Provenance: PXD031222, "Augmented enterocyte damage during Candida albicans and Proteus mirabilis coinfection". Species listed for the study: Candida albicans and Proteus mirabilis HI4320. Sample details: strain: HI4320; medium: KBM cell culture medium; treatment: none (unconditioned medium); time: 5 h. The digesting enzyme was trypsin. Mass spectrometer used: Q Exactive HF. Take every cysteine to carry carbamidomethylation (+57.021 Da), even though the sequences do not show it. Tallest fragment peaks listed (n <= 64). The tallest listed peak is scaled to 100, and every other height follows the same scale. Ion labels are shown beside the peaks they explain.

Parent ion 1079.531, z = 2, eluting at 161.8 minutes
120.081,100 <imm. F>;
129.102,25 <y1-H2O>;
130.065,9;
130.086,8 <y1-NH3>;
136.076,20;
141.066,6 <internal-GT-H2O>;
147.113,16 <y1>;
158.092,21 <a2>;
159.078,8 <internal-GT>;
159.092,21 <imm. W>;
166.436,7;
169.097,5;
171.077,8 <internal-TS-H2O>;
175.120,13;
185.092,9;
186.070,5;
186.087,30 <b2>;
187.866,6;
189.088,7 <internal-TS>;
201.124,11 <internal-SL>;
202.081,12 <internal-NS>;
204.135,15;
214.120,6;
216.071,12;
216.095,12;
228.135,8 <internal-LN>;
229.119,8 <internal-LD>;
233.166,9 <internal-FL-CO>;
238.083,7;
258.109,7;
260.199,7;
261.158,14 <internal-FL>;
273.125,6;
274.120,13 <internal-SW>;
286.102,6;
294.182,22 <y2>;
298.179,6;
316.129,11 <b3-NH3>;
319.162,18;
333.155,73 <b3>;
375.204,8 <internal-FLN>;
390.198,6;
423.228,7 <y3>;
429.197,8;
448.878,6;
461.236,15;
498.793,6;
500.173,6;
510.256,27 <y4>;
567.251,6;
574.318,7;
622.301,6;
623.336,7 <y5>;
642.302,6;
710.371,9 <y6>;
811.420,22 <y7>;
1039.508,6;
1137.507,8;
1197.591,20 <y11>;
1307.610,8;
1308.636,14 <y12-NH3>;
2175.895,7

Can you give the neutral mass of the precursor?
Take the m/z, subtract 1.00728, multiply what remains by 2, and you get 2157.047 Da.

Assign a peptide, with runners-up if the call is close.
1. NAFLNSWQGTLDTSLSEFK 99%

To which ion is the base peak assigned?
The ion imm. F gives the peak at m/z 120.081; it corresponds to the immonium ion of phenylalanine.

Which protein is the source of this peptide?
Outer membrane assembly protein (asmA, B4ESZ0, Proteus mirabilis), residues 467 to 485.